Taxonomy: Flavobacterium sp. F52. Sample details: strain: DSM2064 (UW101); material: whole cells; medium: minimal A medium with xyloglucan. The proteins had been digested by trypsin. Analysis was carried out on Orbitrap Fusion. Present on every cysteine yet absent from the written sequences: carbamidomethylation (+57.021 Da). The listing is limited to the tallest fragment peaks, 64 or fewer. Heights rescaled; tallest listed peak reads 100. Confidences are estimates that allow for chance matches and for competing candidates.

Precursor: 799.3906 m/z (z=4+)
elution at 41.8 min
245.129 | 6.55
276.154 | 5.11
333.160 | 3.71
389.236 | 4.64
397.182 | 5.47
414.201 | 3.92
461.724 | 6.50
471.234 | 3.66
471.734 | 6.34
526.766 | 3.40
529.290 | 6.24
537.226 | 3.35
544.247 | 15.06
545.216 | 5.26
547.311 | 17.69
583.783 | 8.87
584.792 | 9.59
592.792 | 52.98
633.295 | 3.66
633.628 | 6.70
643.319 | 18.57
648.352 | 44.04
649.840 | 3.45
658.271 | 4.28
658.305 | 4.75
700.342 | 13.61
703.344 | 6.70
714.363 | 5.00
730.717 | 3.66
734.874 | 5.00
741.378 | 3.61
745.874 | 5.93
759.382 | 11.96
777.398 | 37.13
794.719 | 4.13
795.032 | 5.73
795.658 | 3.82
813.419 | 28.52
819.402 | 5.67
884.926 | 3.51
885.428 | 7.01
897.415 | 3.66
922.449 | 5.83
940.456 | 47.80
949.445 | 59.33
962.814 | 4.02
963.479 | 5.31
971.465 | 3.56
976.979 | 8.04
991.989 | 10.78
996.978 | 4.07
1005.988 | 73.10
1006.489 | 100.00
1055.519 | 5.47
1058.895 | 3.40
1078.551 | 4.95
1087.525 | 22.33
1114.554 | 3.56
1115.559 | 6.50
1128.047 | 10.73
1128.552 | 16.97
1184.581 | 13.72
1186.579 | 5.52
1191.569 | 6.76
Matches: {"ATSHFVGLPDSQIHFMELPFYETGTIEK": 0.99}
Modified residues: none
Monoisotopic mass: 3193.5430 Da
Matched intensity: 84%
Bond coverage: 17 of 27
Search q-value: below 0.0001
Precursor neutral mass: 3193.533 Da
Assignments: y2 = 276.154; y3 = 389.236; y5 = 547.311; y6 = 648.352; y7 = 777.398; y8 = 940.456; y9 = 1087.525; y10 = 1184.581; y10²⁺ = 592.792; y20²⁺ = 1191.569; y20³⁺ = 794.719; b4 = 397.182; b5 = 544.247; b6 = 643.319; b7 = 700.342; b8 = 813.419; b14²⁺ = 745.874; b15²⁺ = 819.402; b16²⁺ = 884.926; b17²⁺ = 949.445; b17³⁺ = 633.295; b18²⁺ = 1005.988; b19³⁺ = 703.344; b20²⁺ = 1128.047; y5-H2O = 529.290; y7-H2O = 759.382; y8-H2O = 922.449; y8-H2O²⁺ = 461.724; y10-H2O²⁺ = 583.783; b18-H2O²⁺ = 996.978; PF internal = 245.129; SHFV internal = 471.234; HFME internal = 545.216; b17³⁺ M+1 = 633.628; b16²⁺ M+1 = 885.428; b18²⁺ M+1 = 1006.489; b20²⁺ M+1 = 1128.552